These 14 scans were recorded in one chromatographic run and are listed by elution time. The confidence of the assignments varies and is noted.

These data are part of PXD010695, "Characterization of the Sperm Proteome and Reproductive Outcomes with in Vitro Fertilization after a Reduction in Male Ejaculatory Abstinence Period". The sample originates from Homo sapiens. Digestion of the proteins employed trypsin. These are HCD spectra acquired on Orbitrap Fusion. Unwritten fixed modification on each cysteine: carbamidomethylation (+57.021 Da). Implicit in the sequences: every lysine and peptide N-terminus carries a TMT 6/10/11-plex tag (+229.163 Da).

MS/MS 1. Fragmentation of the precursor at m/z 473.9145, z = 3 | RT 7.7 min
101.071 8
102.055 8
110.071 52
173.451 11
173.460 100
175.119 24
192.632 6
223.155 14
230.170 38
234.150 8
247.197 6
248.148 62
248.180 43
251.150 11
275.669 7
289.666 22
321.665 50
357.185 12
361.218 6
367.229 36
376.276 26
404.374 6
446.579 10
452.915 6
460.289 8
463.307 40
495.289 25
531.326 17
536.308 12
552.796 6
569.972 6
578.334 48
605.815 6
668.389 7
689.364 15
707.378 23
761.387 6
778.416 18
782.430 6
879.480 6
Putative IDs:
  HQM(ox)AEDSK (99%)
Modified residues: oxidation on M3
Calculated monoisotopic mass: 1418.7230 Da
Intensity explained: 59%
Bonds covered: 7 of 7
Measured neutral mass: 1418.722 Da
Residues the ladder does not order: none
Identified fragments: 248.15 -> b2^2 | 110.07 -> H immonium | 321.67 -> b3^2 | 578.33 -> y3 | 463.31 -> y2 | 230.17 -> cleaved tag | 367.23 -> b1 | 376.28 -> y1 | 495.29 -> b2 | 707.38 -> y4 | 778.42 -> y5 | 689.36 -> y4-H2O | 223.16 -> y2-H2O^2 | 357.19 -> b4^2 | 102.06 -> E immonium | 101.07 -> Q immonium | 761.39 -> y5-NH3

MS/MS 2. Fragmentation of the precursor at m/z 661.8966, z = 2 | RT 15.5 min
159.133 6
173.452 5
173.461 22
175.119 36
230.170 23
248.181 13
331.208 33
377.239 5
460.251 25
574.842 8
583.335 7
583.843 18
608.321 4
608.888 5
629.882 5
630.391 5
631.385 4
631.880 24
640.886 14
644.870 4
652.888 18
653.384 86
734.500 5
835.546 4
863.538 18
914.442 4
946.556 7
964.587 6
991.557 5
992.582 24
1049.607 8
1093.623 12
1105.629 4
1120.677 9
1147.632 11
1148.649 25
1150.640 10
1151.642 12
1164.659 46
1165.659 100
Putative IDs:
  FKEEGVR (99%)
Modified residues: only the fixed ones
Calculated monoisotopic mass: 1321.7760 Da
Intensity explained: 45%
Bonds covered: 6 of 6
Measured neutral mass: 1321.779 Da
Residues the ladder does not order: none
Identified fragments: 653.38 -> prec-NH3^2 | 175.12 -> y1 | 331.21 -> y3 | 460.25 -> y4 | 992.58 -> b4 | 230.17 -> cleaved tag | 652.89 -> prec-H2O^2 | 863.54 -> b3 | 1049.61 -> b5 | 574.84 -> b6^2 | 946.56 -> y6 | 964.59 -> a4 | 734.50 -> b2 | 377.24 -> b1 | 835.55 -> a3

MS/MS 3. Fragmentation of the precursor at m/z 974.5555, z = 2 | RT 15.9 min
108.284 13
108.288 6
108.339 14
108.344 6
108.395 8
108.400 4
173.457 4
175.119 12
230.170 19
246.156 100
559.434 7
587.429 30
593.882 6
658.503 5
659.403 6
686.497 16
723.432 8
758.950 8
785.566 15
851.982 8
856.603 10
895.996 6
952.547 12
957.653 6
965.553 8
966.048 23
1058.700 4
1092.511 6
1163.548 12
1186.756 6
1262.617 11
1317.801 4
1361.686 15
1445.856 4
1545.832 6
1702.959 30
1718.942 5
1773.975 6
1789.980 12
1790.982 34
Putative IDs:
  KVVATTQMQAADAR (99%)
Modified residues: only the fixed ones
Calculated monoisotopic mass: 1947.0977 Da
Intensity explained: 74%
Bonds covered: 12 of 13
Measured neutral mass: 1947.096 Da
Residues the ladder does not order: A11-D12
Identified fragments: 246.16 -> y2 | 587.43 -> b1 | 1702.96 -> b12 | 966.05 -> prec-NH3^2 | 230.17 -> cleaved tag | 686.50 -> b2 | 1361.69 -> y13 | 785.57 -> b3 | 175.12 -> y1 | 1163.55 -> y11 | 1262.62 -> y12 | 856.60 -> b4 | 723.43 -> b9^2 | 758.95 -> b10^2 | 965.55 -> prec-H2O^2 | 851.98 -> b12^2 | 559.43 -> a1 | 593.88 -> b7^2 | 957.65 -> b5 | 659.40 -> b8^2 | 1186.76 -> b7 | 1092.51 -> y10 | 658.50 -> a2 | 1317.80 -> b8 | 1445.86 -> b9 | 1058.70 -> b6

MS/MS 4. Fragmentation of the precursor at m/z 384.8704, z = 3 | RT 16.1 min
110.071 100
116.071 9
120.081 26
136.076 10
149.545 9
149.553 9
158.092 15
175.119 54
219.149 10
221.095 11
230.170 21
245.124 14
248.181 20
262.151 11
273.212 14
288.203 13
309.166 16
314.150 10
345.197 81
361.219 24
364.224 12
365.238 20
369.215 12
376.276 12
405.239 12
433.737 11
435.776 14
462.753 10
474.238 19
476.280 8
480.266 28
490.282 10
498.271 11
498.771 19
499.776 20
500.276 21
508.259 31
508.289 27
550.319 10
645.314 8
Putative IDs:
  DYHFVSR (99%)
Modified residues: only the fixed ones
Calculated monoisotopic mass: 1151.5926 Da
Intensity explained: 58%
Bonds covered: 6 of 6
Measured neutral mass: 1151.589 Da
Residues the ladder does not order: none
Identified fragments: 110.07 -> H immonium | 345.20 -> b1 | 175.12 -> y1 | 508.26 -> b2 | 480.27 -> a2 | 508.29 -> y4 | 120.08 -> F immonium | 361.22 -> y3 | 230.17 -> cleaved tag | 158.09 -> y1-NH3 | 245.12 -> y2-NH3 | 262.15 -> y2 | 136.08 -> Y immonium | 490.28 -> y4-H2O | 645.31 -> b3

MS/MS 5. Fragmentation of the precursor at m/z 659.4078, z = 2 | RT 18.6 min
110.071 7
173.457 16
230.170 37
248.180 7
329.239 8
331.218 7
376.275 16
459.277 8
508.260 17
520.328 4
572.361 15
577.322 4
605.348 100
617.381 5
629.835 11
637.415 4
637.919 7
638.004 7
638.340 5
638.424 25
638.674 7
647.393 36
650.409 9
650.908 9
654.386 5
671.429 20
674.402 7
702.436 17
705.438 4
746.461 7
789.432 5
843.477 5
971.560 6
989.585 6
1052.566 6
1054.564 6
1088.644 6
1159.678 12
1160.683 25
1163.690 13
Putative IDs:
  VQESGIVK (65%)
  TQLVPSSK (15%)
Different peptides fit this precursor.
Measured neutral mass: 1316.801 Da
Identified fragments for the leading candidate: 230.17 -> cleaved tag | 376.28 -> y1 | 650.91 -> prec-NH3^2 | 650.41 -> prec-H2O^2 | 329.24 -> b1 | 989.59 -> y7 | 971.56 -> y7-H2O | 843.48 -> b6

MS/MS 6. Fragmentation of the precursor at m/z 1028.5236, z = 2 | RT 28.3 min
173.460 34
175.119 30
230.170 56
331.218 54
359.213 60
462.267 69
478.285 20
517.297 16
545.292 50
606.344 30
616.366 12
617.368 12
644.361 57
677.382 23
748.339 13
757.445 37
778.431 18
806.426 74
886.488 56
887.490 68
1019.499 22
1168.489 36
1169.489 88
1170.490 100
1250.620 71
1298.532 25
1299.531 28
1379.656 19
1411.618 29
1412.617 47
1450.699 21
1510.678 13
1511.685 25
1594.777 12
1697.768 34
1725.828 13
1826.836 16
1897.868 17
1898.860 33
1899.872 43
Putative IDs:
  TFQAEPCAFVVDTSVR (90%)
Modified residues: only the fixed ones
Calculated monoisotopic mass: 2055.0298 Da
Intensity explained: 34%
Bonds covered: 7 of 15
Measured neutral mass: 2055.033 Da
Residues the ladder does not order: P6-D12, T13-V15
Identified fragments: 806.43 -> b5 | 1250.62 -> y11 | 462.27 -> y4 | 230.17 -> cleaved tag | 331.22 -> b1 | 175.12 -> y1 | 606.34 -> b3 | 677.38 -> b4 | 1450.70 -> y13 | 478.29 -> b2 | 1379.66 -> y12 | 778.43 -> a5 | 1725.83 -> y15 | 1594.78 -> b12
Further peaks fit a co-eluting peptide: EWVLEPYCPSTCQR, charge 2, m/z 1027.49; its peaks: 545.29 -> b2 | 644.36 -> b3 | 748.34 -> y6 | 757.45 -> b4 | 886.49 -> b5 | 1168.49 -> y9

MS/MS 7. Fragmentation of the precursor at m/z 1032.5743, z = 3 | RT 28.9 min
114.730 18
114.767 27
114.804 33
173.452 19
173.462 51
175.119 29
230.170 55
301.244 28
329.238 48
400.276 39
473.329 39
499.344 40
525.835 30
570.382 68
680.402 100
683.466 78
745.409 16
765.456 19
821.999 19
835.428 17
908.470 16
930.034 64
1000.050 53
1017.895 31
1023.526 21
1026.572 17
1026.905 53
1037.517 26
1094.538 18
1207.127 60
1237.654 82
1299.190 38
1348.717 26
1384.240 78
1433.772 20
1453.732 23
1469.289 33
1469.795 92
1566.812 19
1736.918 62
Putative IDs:
  VAVAIPNRPPDAVLTDTTSLNQAALYR (90%)
Modified residues: only the fixed ones
Calculated monoisotopic mass: 3094.6978 Da
Intensity explained: 68%
Bonds covered: 11 of 26
Measured neutral mass: 3094.701 Da
Residues the ladder does not order: P6-R8, P9-D11, A12-V13, T15-D16, T17-Y26
Identified fragments: 680.40 -> b11^2 | 1237.65 -> y11 | 683.47 -> b5 | 1384.24 -> y26^2 | 570.38 -> b4 | 930.03 -> b16^2 | 1736.92 -> y16 | 1207.13 -> y22^2 | 230.17 -> cleaved tag | 1026.91 -> prec-NH3^3 | 329.24 -> b1 | 499.34 -> b3 | 400.28 -> b2 | 1299.19 -> y24^2 | 525.84 -> b8^2 | 175.12 -> y1 | 301.24 -> a1 | 1348.72 -> y25^2 | 1453.73 -> y13 | 1023.53 -> y19^2 | 765.46 -> b13^2 | 1566.81 -> y14 | 822.00 -> b14^2 | 1026.57 -> prec-H2O^3

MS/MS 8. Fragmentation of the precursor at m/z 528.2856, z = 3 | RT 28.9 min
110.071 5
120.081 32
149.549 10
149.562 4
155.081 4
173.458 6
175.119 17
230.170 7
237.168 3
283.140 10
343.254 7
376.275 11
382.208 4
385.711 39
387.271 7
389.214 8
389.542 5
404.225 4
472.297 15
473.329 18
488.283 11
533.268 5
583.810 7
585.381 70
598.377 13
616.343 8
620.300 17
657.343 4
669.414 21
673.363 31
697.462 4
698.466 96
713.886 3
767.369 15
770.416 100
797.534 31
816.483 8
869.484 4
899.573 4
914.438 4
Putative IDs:
  LPSAAFFSETQR (99%)
Modified residues: only the fixed ones
Calculated monoisotopic mass: 1581.8354 Da
Intensity explained: 22%
Bonds covered: 8 of 11
Measured neutral mass: 1581.835 Da
Residues the ladder does not order: P2-A4, T10-Q11
Identified fragments: 120.08 -> F immonium | 669.41 -> b5 | 175.12 -> y1 | 620.30 -> y5 | 767.37 -> y6 | 598.38 -> b4 | 816.48 -> b6 | 343.25 -> b1 | 230.17 -> cleaved tag | 533.27 -> y4 | 404.23 -> y3 | 914.44 -> y7

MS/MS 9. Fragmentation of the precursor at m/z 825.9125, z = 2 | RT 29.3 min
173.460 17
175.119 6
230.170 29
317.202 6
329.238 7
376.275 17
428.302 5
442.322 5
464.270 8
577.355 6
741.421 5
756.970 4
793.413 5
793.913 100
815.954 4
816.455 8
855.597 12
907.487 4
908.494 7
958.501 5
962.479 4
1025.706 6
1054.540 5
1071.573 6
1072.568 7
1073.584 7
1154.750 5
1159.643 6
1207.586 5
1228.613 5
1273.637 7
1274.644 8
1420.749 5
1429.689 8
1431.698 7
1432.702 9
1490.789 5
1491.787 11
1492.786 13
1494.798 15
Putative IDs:
  EGYTGFGLFQM(ox)R (60%)
Measured neutral mass: 1649.810 Da
Identified fragments: 793.91 -> prec-CH4SO^2 | 230.17 -> cleaved tag | 175.12 -> y1 | 1054.54 -> b8 | 1228.61 -> y11-CH4SO
Further peaks fit a co-eluting peptide: VLTSGCDSSALEGLPLIKR, charge 3, m/z 825.47; its peaks: 442.32 -> b2 | 855.60 -> y5 | 962.48 -> b7 | 1025.71 -> y7 | 1154.75 -> y8 | 1207.59 -> b10

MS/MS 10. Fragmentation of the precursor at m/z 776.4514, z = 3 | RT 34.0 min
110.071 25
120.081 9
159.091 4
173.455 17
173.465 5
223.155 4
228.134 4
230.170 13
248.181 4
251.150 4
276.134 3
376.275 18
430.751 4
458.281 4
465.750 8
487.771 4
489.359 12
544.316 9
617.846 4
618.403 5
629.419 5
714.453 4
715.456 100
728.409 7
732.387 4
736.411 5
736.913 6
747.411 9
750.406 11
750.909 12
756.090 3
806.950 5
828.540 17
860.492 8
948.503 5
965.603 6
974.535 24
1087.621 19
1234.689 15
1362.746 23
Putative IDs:
  IDTSTLNLFQHLPELK (99%)
Modified residues: only the fixed ones
Calculated monoisotopic mass: 2326.3302 Da
Intensity explained: 78%
Bonds covered: 12 of 15
Measured neutral mass: 2326.332 Da
Residues the ladder does not order: I1-D2, T3-T5
Identified fragments: 715.46 -> y4 | 110.07 -> H immonium | 974.54 -> b7 | 1362.75 -> b10 | 1087.62 -> b8 | 376.28 -> y1 | 828.54 -> y5 | 1234.69 -> b9 | 230.17 -> cleaved tag | 489.36 -> y2 | 750.91 -> b11^2 13C | 750.41 -> b11^2 | 120.08 -> F immonium | 747.41 -> b5 | 860.49 -> b6 | 965.60 -> y6 | 618.40 -> y3 | 806.95 -> b12^2 | 458.28 -> b2 | 223.16 -> internal HL-CO | 251.15 -> internal HL | 228.13 -> internal LN | 276.13 -> internal FQ

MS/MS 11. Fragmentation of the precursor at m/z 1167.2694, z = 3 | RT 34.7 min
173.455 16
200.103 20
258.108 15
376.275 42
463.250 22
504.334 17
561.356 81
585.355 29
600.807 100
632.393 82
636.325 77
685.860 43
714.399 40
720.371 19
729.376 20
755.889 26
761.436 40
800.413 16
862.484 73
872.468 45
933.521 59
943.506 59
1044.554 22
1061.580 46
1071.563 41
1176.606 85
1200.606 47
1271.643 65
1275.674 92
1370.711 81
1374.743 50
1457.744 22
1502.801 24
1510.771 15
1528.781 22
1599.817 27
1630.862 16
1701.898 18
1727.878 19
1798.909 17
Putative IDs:
  QQVEGTAQEAVSAAGAAAQQVVDQATEAGQK (99%)
Modified residues: only the fixed ones
Calculated monoisotopic mass: 3498.7956 Da
Intensity explained: 79%
Bonds covered: 26 of 30
Measured neutral mass: 3498.786 Da
Residues the ladder does not order: Q1-V3, G5-T6, G15-A16
Identified fragments: 1275.67 -> y10 | 1176.61 -> y9 | 632.39 -> y4 | 561.36 -> y3 | 1370.71 -> b11 | 862.48 -> y6 | 1271.64 -> b10 | 933.52 -> y7 | 943.51 -> b7 | 1374.74 -> y11 | 1200.61 -> b9 | 1061.58 -> y8 | 872.47 -> b6 | 376.28 -> y1 | 1071.56 -> b8 | 714.40 -> b4 | 761.44 -> y5 | 585.36 -> b3 | 1599.82 -> b14 | 1502.80 -> y12 | 1044.55 -> y8-NH3 | 1457.74 -> b12 | 1528.78 -> b13 | 200.10 -> internal AQ | 1727.88 -> b16 | 1701.90 -> y14 | 504.33 -> y2 | 1798.91 -> b17 | 1630.86 -> y13 | 1510.77 -> b13-H2O | 258.11 -> internal QE

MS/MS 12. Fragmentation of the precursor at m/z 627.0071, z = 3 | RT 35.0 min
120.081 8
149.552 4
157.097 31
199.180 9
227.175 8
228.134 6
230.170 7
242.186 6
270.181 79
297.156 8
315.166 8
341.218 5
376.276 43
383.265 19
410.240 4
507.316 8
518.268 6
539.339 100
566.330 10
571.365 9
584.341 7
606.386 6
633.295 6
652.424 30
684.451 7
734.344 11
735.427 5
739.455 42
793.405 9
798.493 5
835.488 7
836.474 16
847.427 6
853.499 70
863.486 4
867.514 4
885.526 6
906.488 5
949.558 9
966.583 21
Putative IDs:
  LEVINSFLTDASQGR (90%)
Modified residues: only the fixed ones
Calculated monoisotopic mass: 1878.0050 Da
Intensity explained: 11%
Bonds covered: 8 of 14
Measured neutral mass: 1877.999 Da
Residues the ladder does not order: L1-V3, A11-R15
Identified fragments: 734.34 -> y7 | 571.37 -> b3 | 120.08 -> F immonium | 684.45 -> b4 | 230.17 -> cleaved tag | 518.27 -> y5 | 885.53 -> b6 | 847.43 -> y8 | 633.30 -> y6 | 798.49 -> b5 | 867.51 -> b6-H2O

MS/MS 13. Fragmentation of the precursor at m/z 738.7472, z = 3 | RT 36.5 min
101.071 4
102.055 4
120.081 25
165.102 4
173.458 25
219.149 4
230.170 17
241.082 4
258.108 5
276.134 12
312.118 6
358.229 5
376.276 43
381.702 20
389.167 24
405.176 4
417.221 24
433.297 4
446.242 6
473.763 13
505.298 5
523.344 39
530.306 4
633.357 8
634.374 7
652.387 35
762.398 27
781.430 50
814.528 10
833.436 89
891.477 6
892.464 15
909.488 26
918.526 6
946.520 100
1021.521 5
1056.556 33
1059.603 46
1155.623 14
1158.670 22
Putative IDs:
  QFQEAIIVFQEEFK (99%)
Modified residues: only the fixed ones
Calculated monoisotopic mass: 2213.2138 Da
Intensity explained: 82%
Bonds covered: 13 of 13
Measured neutral mass: 2213.220 Da
Residues the ladder does not order: none
Identified fragments: 946.52 -> b6 | 833.44 -> b5 | 781.43 -> y4 | 1059.60 -> b7 | 376.28 -> y1 | 523.34 -> y2 | 652.39 -> y3 | 1056.56 -> y6 | 762.40 -> b4 | 909.49 -> y5 | 120.08 -> F immonium | 1158.67 -> b8 | 230.17 -> cleaved tag | 892.46 -> y5-NH3 | 1155.62 -> y7 | 276.13 -> internal FQ | 633.36 -> b3 | 634.37 -> y3-H2O | 918.53 -> a6 | 446.24 -> y5-H2O^2 | 891.48 -> y5-H2O | 258.11 -> internal QE | 358.23 -> b1 | 505.30 -> b2 | 101.07 -> Q immonium | 102.06 -> E immonium | 405.18 -> internal FQE

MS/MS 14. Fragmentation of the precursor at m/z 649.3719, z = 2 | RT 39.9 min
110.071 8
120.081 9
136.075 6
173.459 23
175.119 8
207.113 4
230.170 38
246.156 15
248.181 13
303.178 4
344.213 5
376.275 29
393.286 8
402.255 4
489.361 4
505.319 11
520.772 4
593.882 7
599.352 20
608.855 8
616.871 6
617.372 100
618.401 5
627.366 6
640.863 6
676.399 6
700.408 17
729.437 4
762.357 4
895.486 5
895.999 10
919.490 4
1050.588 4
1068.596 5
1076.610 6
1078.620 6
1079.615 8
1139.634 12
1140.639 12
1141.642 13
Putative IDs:
  NVNFAM(ox)K (90%)
Modified residues: oxidation on M6
Calculated monoisotopic mass: 1296.7266 Da
Intensity explained: 40%
Bonds covered: 2 of 6
Measured neutral mass: 1296.729 Da
Residues the ladder does not order: V2-M6
Identified fragments: 617.37 -> prec-CH4SO^2 | 230.17 -> cleaved tag | 376.28 -> y1 | 120.08 -> F immonium | 640.86 -> prec-NH3^2 | 344.21 -> b1